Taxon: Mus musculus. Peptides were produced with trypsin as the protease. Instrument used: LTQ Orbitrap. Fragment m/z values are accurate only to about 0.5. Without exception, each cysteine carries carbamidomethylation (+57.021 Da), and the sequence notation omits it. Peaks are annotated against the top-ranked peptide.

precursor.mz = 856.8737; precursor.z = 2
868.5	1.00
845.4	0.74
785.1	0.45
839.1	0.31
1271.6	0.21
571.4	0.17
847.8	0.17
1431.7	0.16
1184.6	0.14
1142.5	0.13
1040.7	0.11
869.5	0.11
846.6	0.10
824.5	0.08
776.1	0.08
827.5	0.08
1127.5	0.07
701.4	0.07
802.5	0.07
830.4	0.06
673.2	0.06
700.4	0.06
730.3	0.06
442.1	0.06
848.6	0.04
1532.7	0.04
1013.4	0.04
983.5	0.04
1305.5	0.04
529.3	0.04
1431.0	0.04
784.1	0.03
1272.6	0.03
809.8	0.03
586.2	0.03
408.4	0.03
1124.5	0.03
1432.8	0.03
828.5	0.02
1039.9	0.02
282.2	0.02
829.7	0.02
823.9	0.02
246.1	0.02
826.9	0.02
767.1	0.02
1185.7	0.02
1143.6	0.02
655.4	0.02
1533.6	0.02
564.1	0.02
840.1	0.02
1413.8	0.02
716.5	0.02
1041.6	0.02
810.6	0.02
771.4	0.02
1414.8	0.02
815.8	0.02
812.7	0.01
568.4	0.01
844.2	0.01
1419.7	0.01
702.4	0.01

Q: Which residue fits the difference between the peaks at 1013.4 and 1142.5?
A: The gap comes to 129.1. The residue that fits is glutamate (E), residue mass 129.0.

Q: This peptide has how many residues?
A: It has 16 residues.

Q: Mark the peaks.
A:
408.4: y3
571.4: y4
700.4: y5
868.5: y7
983.5: y8
1040.7: y9
1127.5: y10
1184.6: y11
1271.6: y12
1431.7: y13
785.1: y14²⁺
282.2: b3
442.1: b4
529.3: b5
586.2: b6
673.2: b7
730.3: b8
845.4: b9
1013.4: b11
1142.5: b12
1305.5: b13
1532.7: b15
1124.5: b12-H2O
847.8: precursor-H2O²⁺
869.5: y7+i
1041.6: y9+i
1143.6: b12+i
1185.7: y11+i
1272.6: y12+i
1432.8: y13+i
1533.6: b15+i

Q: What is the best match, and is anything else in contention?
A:
#1 GSHCSGSGDPAEYNLR[+6.0201] | 99%

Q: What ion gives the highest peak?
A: The ion at m/z 868.5 is y7, corresponding to the last 7 residues (PAEYNLR), charge 1+.

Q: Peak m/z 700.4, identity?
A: You are looking at y5 at m/z 700.4, which corresponds to the last 5 residues (EYNLR), charge 1+.